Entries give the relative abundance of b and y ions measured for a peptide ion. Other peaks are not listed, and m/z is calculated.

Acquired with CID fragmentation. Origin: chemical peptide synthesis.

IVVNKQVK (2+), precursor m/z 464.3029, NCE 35
147.113|4 y1;
213.160|29 b2;
246.181|2 y2;
308.692|1 y5++;
312.228|4 b3;
341.716|4 b6++;
358.227|51 y6++;
374.240|5 y3;
407.761|44 y7++;
426.271|12 b4;
502.335|6 y4;
554.366|2 b5;
616.378|25 y5;
682.425|7 b6;
715.446|100 y6;
781.493|10 b7;
814.515|6 y7

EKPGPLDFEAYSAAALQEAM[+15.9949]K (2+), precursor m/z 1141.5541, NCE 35
365.185|3 y3;
494.228|3 y4;
542.769|1 b10++;
622.356|4 b6;
735.371|6 y6;
737.383|7 b7;
806.408|6 y7;
877.445|7 y8;
884.451|3 b8;
935.948|2 y17++;
948.482|5 y9;
964.459|2 y18++;
1013.494|100 b9;
1035.514|9 y10;
1068.501|2 b20++;
1077.033|3 y20++;
1084.531|3 b10;
1198.577|7 y11;
1247.594|2 b11;
1269.614|6 y12;
1334.626|3 b12;
1398.657|4 y13;
1405.663|2 b13;
1476.701|2 b14;
1545.725|15 y14;
1547.738|7 b15;
1660.752|7 y15;
1788.880|2 b17;
1917.923|2 b18

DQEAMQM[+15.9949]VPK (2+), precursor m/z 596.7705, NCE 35
244.166|58 y2;
343.234|8 y3;
373.135|13 b3;
444.173|11 b4;
475.228|4 y8++;
490.269|10 y4;
539.257|4 y9++;
575.213|16 b5;
618.328|20 y5;
703.272|4 b6;
749.368|27 y6;
820.406|30 y7;
850.307|8 b7;
949.448|100 y8;
1046.428|4 b9

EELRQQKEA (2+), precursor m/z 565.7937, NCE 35
219.098|5 y2;
259.092|2 b2;
328.672|2 b5++;
347.193|8 y3;
380.209|2 y6++;
392.701|5 b6++;
436.751|55 y7++;
456.749|7 b7++;
475.251|3 y4;
501.272|13 y8++;
521.270|100 b8++;
528.278|5 b4;
603.310|3 y5;
656.336|4 b5;
759.411|6 y6;
784.395|18 b6;
872.495|8 y7;
912.490|26 b7

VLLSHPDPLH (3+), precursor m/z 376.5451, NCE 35
213.160|12 b2;
289.650|3 y5++;
326.244|1 b3;
358.180|5 y6++;
366.214|2 y3;
401.696|5 y7++;
458.238|100 y8++;
514.780|13 y9++;
550.335|2 b5;
578.293|2 y5

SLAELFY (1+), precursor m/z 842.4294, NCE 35
329.150|2 y2;
401.203|6 b4;
442.234|3 y3;
514.287|30 b5;
571.276|4 y4;
642.313|5 y5;
661.356|100 b6

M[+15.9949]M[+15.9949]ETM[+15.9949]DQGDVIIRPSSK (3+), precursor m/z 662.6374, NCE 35
295.078|14 b2;
344.211|5 y6++;
400.753|12 y7++;
418.230|17 y4;
424.121|7 b3;
450.287|36 y8++;
507.801|5 y9++;
525.168|7 b4;
536.311|21 y10++;
574.331|21 y5;
600.341|55 y11++;
672.204|10 b5;
687.415|33 y6;
731.372|29 y13++;
781.896|79 y14++;
784.841|10 b13++;
787.231|17 b6;
800.499|31 y7;
846.417|100 y15++;
899.567|12 y8;
915.289|2 b7;
919.935|10 y16++;
920.400|7 b16++;
1014.594|5 y9;
1071.616|7 y10;
1087.338|14 b9;
1186.406|7 b10

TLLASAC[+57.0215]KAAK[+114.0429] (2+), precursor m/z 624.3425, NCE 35
215.139|29 b2;
261.156|62 y1;
328.223|32 b3;
332.193|24 y2;
399.260|21 b4;
403.230|13 y3;
423.231|1 b8++;
425.216|10 y7++;
458.750|4 b9++;
460.735|12 y8++;
486.292|10 b5;
494.268|1 b10++;
517.277|96 y9++;
531.325|18 y4;
557.329|11 b6;
573.819|4 y10++;
691.356|57 y5;
717.360|5 b7;
762.393|44 y6;
845.455|9 b8;
849.425|90 y7;
916.492|32 b9;
920.462|64 y8;
987.529|100 b10;
1033.546|25 y9

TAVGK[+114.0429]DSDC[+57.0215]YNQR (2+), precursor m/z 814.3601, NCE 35
272.160|2 b3;
303.178|5 y2;
329.182|2 b4;
417.220|13 y3;
571.320|17 b5;
580.284|13 y4;
650.273|19 y9++;
678.784|80 y10++;
686.347|17 b6;
728.318|100 y11++;
740.314|40 y5;
763.836|4 y12++;
773.379|4 b7;
855.341|14 y6;
888.406|16 b8;
942.373|38 y7;
1048.436|3 b9;
1057.400|60 y8;
1211.500|8 b10;
1299.538|5 y9;
1325.543|3 b11;
1356.560|15 y10;
1453.601|5 b12;
1455.628|2 y11

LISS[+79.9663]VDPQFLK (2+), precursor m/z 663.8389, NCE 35
227.175|23 b2;
260.197|8 y2;
314.207|6 b3;
316.692|3 y5++;
374.205|2 y6++;
407.265|15 y3;
481.206|6 b4;
507.239|4 y8++;
535.324|9 y4;
550.755|40 y9++;
580.274|8 b5;
607.297|88 y10++;
632.377|98 y5;
695.301|51 b6;
747.404|100 y6;
792.354|1 b7;
846.472|11 y7;
920.412|5 b8;
1013.470|7 y8;
1067.481|7 b9;
1100.502|69 y9;
1180.565|10 b10

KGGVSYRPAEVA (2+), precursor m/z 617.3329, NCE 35
186.124|2 b2;
189.123|2 y2;
243.145|1 b3;
342.214|9 b4;
374.709|2 b7++;
389.203|2 y4;
403.214|1 y7++;
423.235|1 b8++;
429.246|4 b5;
446.730|3 y8++;
458.754|5 b9++;
486.256|13 y5;
496.264|3 y9++;
523.275|85 b10++;
524.775|4 y10++;
553.285|4 y11++;
572.809|100 b11++;
592.309|9 b6;
642.357|9 y6;
748.410|18 b7;
805.420|12 y7;
845.463|3 b8;
892.452|43 y8;
916.500|1 b9;
991.521|5 y9;
1045.542|11 b10;
1048.542|16 y10;
1105.564|72 y11

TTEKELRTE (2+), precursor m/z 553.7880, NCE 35
203.103|11 b2;
249.108|9 y2;
332.145|7 b3;
351.687|1 b6++;
388.219|17 y6++;
405.209|25 y3;
429.738|26 b7++;
452.740|34 y7++;
460.240|11 b4;
480.261|23 b8++;
503.264|43 y8++;
518.293|91 y4;
589.283|23 b5;
647.336|100 y5;
702.367|6 b6;
775.431|56 y6;
858.468|11 b7;
904.473|34 y7;
959.516|2 b8

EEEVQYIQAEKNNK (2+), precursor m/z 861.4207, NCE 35
259.092|3 b2;
261.156|3 y2;
375.199|19 y3;
388.135|15 b3;
487.203|10 b4;
503.294|34 y4;
554.293|5 y9++;
615.262|16 b5;
618.323|17 y10++;
632.336|27 y5;
667.857|49 y11++;
703.373|57 y6;
731.346|4 b12++;
732.378|40 y12++;
778.325|23 b6;
788.368|6 b13++;
796.899|25 y13++;
831.432|71 y7;
891.409|19 b7;
944.516|86 y8;
1019.468|7 b8;
1090.505|32 b9;
1107.579|100 y9;
1219.548|28 b10;
1235.638|58 y10;
1334.706|10 y11;
1347.643|2 b11;
1461.686|6 b12;
1463.749|4 y12;
1575.729|10 b13